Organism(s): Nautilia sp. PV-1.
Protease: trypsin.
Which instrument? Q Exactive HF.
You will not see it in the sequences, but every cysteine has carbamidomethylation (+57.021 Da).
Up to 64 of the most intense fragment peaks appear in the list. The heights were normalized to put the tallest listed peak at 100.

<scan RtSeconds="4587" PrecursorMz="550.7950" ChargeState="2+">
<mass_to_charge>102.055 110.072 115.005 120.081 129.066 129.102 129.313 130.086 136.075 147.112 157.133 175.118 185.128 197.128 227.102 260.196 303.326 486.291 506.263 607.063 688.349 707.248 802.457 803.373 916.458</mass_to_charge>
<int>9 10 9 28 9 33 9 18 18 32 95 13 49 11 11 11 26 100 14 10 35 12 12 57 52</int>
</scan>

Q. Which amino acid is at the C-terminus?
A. K, lysine.

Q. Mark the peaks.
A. {"147.11": "y1 +K", "260.20": "y2 +L", "486.29": "y4 +PE", "688.35": "y6 +SD", "803.37": "y7 +D", "916.46": "y8 +L", "185.13": "b2 +LA", "129.10": "y1-H2O", "130.09": "y1-NH3", "157.13": "a2", "227.10": "int(PE)", "102.06": "E immonium"}

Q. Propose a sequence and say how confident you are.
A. LALDSDPELK
Estimated probability: 0.99

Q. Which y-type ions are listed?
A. y1, y2, y4, y6, y7 and y8.